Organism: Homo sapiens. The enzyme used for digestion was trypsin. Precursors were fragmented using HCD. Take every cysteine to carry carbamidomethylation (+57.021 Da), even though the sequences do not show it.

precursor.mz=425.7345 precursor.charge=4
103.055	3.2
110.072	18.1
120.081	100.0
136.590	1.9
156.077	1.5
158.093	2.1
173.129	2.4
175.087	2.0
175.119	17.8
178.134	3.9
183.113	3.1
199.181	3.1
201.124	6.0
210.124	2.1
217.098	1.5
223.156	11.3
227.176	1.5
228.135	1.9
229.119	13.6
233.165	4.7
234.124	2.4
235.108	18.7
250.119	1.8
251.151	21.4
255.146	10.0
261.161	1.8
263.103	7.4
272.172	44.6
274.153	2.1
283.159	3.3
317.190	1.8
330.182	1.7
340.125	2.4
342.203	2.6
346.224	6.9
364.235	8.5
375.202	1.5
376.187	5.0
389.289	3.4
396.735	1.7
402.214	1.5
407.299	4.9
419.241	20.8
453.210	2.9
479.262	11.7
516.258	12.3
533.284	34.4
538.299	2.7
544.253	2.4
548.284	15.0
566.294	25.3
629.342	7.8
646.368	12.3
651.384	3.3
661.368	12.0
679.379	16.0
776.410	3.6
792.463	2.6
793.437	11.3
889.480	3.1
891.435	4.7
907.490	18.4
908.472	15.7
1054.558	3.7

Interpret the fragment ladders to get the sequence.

Precursor record: m/z 425.7345 | charge 4+ | neutral mass 1698.909 Da.

The y ions, taken from the C-terminus, build up from water plus a proton (19.018):
y1 175.119: +156.101 = R
y2 272.172: +97.053 = P
y3 419.241: +147.069 = F
y4 533.284: +114.043 = N
y5 646.368: +113.084 = L/I
y6 793.437: +147.069 = F
y7 908.472: +115.035 = D
The last y ion falls 791.44 short of MH+, which corresponds to an unread stretch

b series (read from the N-terminus; start 1.007, a proton):
b2 251.151: +250.144 = tentatively H + L/I, order unknown
b3 364.235: +113.084 = L/I
b4 479.262: +115.027 = D
b5 566.294: +87.032 = S
b6 679.379: +113.085 = L/I
b7 792.463: +113.084 = L/I
b8 907.490: +115.027 = D
b9 1054.558: +147.068 = F

So far the sequence reads <250.144>LDSLLDFLNFPR, with masses in place of the unread parts. Any L could be I.

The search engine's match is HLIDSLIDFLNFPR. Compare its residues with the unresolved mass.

Gap 250.144 -> HL (250.143)
Peptide mass: 1698.909 Da (calculated).

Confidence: 99%
Matched peaks:
| m/z | ion |
|---|---|
| 110.072 | H immonium |
| 120.081 | F immonium |
| 136.590 | y2 2+ |
| 158.093 | y1-NH3 |
| 173.129 | int(SL-CO) |
| 175.119 | y1 |
| 183.113 | int(SL-H2O) |
| 199.181 | int(LI-CO) |
| 201.124 | int(SL) |
| 210.124 | y3 2+ |
| 223.156 | a2 |
| 227.176 | int(LI) |
| 228.135 | int(LN) |
| 229.119 | int(ID) |
| 233.165 | int(FL-CO) |
| 235.108 | int(DF-CO) |
| 251.151 | b2 |
| 255.146 | y2-NH3 |
| 261.161 | int(FL) |
| 263.103 | int(DF) |
| 272.172 | y2 |
| 342.203 | int(LID) |
| 346.224 | b3-H2O |
| 364.235 | b3 |
| 375.202 | int(FLN) |
| 376.187 | int(IDF) |
| 396.735 | b7 2+ |
| 402.214 | y3-NH3 |
| 419.241 | y3 |
| 479.262 | b4 |
| 516.258 | y4-NH3 |
| 533.284 | y4 |
| 538.299 | a5 |
| 548.284 | b5-H2O |
| 566.294 | b5 |
| 629.342 | y5-NH3 |
| 646.368 | y5 |
| 651.384 | a6 |
| 661.368 | b6-H2O |
| 679.379 | b6 |
| 776.410 | y6-NH3 |
| 792.463 | b7 |
| 793.437 | y6 |
| 889.480 | b8-H2O |
| 891.435 | y7-NH3 |
| 907.490 | b8 |
| 908.472 | y7 |
| 1054.558 | b9 |